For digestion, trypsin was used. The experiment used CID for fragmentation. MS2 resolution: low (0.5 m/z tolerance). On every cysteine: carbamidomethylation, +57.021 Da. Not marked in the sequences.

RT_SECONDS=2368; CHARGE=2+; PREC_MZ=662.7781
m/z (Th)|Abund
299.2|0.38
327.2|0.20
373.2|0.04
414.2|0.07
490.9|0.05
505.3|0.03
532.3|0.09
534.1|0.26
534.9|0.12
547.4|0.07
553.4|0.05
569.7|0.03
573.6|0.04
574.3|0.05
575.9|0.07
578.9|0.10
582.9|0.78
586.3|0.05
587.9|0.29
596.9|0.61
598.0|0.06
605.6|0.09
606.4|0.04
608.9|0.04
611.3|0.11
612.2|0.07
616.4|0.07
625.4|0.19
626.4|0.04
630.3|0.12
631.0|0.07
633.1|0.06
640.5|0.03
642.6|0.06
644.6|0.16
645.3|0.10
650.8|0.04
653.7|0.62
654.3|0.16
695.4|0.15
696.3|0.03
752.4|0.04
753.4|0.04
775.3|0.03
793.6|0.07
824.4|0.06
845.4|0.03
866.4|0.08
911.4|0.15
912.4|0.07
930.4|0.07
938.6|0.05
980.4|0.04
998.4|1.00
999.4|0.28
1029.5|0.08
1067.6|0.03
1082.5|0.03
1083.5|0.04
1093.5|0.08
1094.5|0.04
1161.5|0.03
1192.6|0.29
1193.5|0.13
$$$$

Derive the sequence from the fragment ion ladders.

The precursor at m/z 662.7781, charge 2+, has a neutral mass of 1323.542 Da.

Here is the y series, read from the C-terminus and starting from water plus a proton (19.018):
y? 532.3: +513.3 = a stretch that the mass alone does not identify
y? 695.4: +163.1 = Y
y? 824.4: +129.0 = E
y? 911.4: +87.0 = S
y? 998.4: +87.0 = S
y? 1161.5: +163.1 = Y
Subtract the last y ion from the whole peptide (MH+): 163.0 = Y

b ions, from the N-terminus, starting at a proton (1.007):
b2 327.2: +326.2 = possibly Y + Y
b3 414.2: +87.0 = S
b5 630.3: +216.1 = tentatively D + T, or E + S, order unknown
b7 930.4: +300.1 = tentatively H + Y, or N + W, order unknown
b8 1093.5: +163.1 = Y
b9 1192.6: +99.1 = V
Delta (MH+ - H2O - last b): 113.9 = possibly N, or G + G

Across the two ladders, b 930.4 to the complement of y 532.3: 137.1 = H

These singly charged ions give only part of the sequence: YYSSEYHYV<gap 113.9>.

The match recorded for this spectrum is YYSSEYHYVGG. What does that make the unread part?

113.9 = GG (calculated 114.043)
Peptide mass: 1323.541 Da (calculated).

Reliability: firm, 99%
Assigned peaks:
* 998.4 = y9
* 653.7 = precursor-H2O^2+
* 596.9 = b9^2+
* 299.2 = a2
* 1192.6 = b9
* 999.4 = y9 iso1
* 327.2 = b2
* 625.4 = b10^2+
* 911.4 = y8
* 695.4 = y6
* 1193.5 = b9 iso1
* 630.3 = b5
* 532.3 = y5
* 1093.5 = b8
* 414.2 = b3
* 930.4 = b7
* 824.4 = y7
* 980.4 = y9-H2O
* 1094.5 = b8 iso1
* 696.3 = y6 iso1
* 1161.5 = y10
* 775.3 = b6-H2O